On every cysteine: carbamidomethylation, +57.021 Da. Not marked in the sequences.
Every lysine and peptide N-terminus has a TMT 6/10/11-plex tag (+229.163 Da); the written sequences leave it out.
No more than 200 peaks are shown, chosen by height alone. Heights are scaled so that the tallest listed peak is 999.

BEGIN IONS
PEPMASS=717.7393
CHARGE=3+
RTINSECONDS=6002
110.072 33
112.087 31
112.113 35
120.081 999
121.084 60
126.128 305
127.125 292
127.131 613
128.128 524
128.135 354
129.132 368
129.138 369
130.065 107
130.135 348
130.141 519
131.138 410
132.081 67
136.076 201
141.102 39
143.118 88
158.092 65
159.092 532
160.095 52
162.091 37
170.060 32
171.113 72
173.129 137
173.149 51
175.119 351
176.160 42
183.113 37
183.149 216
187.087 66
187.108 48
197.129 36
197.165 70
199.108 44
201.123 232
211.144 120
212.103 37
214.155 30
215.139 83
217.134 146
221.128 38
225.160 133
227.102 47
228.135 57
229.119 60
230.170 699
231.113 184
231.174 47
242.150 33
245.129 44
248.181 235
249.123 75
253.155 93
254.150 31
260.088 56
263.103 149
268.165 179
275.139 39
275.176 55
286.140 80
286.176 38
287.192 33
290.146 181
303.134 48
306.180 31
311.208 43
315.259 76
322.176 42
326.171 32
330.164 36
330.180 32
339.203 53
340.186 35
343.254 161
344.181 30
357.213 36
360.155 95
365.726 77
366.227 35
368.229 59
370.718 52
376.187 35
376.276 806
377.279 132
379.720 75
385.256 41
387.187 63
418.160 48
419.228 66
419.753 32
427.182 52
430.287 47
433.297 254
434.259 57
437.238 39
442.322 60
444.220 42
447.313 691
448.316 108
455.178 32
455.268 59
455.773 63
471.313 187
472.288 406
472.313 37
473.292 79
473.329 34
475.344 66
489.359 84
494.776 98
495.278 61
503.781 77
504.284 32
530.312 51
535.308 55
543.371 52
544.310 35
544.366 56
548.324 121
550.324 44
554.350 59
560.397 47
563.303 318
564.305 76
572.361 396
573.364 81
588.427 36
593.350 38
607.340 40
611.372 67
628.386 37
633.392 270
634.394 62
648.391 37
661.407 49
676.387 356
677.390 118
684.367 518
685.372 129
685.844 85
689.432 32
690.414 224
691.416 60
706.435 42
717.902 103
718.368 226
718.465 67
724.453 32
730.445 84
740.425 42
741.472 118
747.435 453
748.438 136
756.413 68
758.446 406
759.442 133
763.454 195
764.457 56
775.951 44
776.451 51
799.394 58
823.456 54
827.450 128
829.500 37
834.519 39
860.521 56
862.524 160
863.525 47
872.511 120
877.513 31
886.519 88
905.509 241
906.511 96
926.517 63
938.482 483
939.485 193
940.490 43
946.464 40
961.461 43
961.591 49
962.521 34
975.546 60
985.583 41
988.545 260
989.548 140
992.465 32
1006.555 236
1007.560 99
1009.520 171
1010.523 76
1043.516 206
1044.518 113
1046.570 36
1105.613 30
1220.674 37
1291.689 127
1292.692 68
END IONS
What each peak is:
m/z 376.28: y1 +K
m/z 447.31: y2 +A
m/z 633.39: y3 +W
m/z 690.41: y4 +G
m/z 747.44: y5 +G
m/z 860.52: y6 +L
m/z 975.55: y7 +D
m/z 343.25: b1 +I
m/z 471.31: b2 +Q
m/z 572.36: b3 +T
m/z 758.45: b4 +W
m/z 905.51: b5 +F
m/z 1006.56: b6 +T
m/z 1291.69: b9 +VAD
m/z 430.29: y2-NH3
m/z 554.35: b3-H2O
m/z 740.43: b4-H2O
m/z 988.55: b6-H2O
m/z 315.26: a1
m/z 544.37: a3
m/z 730.45: a4
m/z 877.51: a5
m/z 228.14: LGG internal
m/z 286.14: VAD internal
m/z 387.19: TVAD internal
m/z 419.23: FTVA internal
m/z 120.08: immonium F
m/z 159.09: immonium W
m/z 230.17: tag ion
m/z 126.13: tag reporter
m/z 127.13: tag reporter
m/z 127.13: tag reporter
m/z 128.13: tag reporter
m/z 128.14: tag reporter
m/z 129.13: tag reporter
m/z 129.14: tag reporter
m/z 130.14: tag reporter
m/z 130.14: tag reporter
m/z 131.14: tag reporter
m/z 121.08: immonium F 13C
m/z 160.10: immonium W 13C
m/z 231.17: tag ion 13C
m/z 377.28: y1 13C
m/z 448.32: y2 13C
m/z 472.31: b2 13C
m/z 573.36: b3 13C
m/z 634.39: y3 13C
m/z 691.42: y4 13C
m/z 748.44: y5 13C
m/z 906.51: b5 13C
m/z 989.55: b6-H2O 13C
m/z 1007.56: b6 13C
m/z 1292.69: b9 13C
Leading candidate: IQTWFTVADLGGWAK (firm, 99%)
Calculated monoisotopic mass: 2150.1930 Da
Matched intensity: 50%
Bonds covered: 13 of 14
Probable second peptide in the scan: GFELFDAVPFDPDSPLR (3+), giving y1 175.12, y3 385.26, b2 434.26, y4 472.29, b3 563.30, b4 676.39, y6 684.37, y7 799.39, b5 823.46, b6 938.48, y8 946.46, b7 1009.52, y9 1043.52

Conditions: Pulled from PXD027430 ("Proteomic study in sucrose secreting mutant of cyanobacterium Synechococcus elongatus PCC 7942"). Material from Synechococcus elongatus PCC 7942 = FACHB-805 was analysed. The sample: strain: PCC 7942. Enzyme used for proteolysis: trypsin. MS used: Q Exactive HF.